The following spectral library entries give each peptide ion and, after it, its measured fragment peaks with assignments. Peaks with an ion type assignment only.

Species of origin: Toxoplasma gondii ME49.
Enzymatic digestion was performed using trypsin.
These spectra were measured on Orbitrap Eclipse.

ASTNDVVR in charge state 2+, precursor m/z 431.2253
74.060 31 immonium T,
131.081 27 a_2,
159.076 27 b_2,
175.119 100 y_1,
274.186 26 y_2,
331.123 15 TND internal,
373.255 53 y_3,
488.281 67 y_4,
602.325 96 y_5,
703.371 79 y_6,
790.404 35 y_7
Confidence in the match: very high